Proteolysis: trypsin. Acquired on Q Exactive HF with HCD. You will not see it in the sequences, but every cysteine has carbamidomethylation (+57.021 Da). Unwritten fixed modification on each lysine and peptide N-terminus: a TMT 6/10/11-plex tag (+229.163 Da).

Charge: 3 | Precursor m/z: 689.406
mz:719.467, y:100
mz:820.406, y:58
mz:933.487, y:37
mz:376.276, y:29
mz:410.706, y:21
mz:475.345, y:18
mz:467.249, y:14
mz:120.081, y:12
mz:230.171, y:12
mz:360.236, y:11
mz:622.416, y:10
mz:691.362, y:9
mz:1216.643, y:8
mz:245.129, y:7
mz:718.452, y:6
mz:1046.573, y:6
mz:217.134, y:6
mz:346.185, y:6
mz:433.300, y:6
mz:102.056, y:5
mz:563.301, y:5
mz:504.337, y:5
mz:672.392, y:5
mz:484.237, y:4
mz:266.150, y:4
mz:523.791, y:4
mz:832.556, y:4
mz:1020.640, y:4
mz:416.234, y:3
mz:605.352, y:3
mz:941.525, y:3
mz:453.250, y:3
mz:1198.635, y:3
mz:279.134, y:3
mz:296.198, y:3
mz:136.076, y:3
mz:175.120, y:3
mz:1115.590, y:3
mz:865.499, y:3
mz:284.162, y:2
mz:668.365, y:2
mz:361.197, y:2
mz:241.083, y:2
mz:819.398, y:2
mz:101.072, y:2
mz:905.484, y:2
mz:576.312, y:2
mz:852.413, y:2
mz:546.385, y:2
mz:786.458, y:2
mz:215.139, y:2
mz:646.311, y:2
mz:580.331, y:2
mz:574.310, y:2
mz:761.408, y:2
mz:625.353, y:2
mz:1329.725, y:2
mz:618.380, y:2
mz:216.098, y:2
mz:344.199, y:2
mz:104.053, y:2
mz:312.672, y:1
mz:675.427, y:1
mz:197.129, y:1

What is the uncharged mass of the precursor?
The expression (m/z − 1.00728) × 3 evaluates to 2065.196 Da.

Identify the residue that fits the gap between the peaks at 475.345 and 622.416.
Measured gap 147.071 versus residue mass 147.068: a match to phenylalanine (F).

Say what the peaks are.
376.28	y1 +K
475.35	y2 +V
622.42	y3 +F
719.47	y4 +P
360.24	y4 2+
832.56	y5 +L
1020.64	y7 +ST
416.23	b2 +AD
563.30	b3 +F
691.36	b4 +Q
820.41	b5 +E
933.49	b6 +I
1046.57	b7 +I
1115.59	b8-H2O
1216.64	b9-H2O
1329.73	b10-H2O
197.13	internal-TL-H2O
215.14	internal-TL
217.13	internal-PF-CO
245.13	internal-PF
344.20	internal-PFV
101.07	imm Q
102.06	imm E
120.08	imm F
230.17	whole tag

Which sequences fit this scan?
ADFQEIISTLPFVK (near certain)

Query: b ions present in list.
b2, b3, b4, b5, b6 and b7.

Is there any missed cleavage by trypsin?
Missed cleavages: none.

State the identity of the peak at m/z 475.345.
Identity of m/z 475.345: y2 - the last 2 residues (VK), charge 1+.

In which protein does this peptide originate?
Protein TANC1 (Tanc1, Q6F6B3), residues 621 to 634.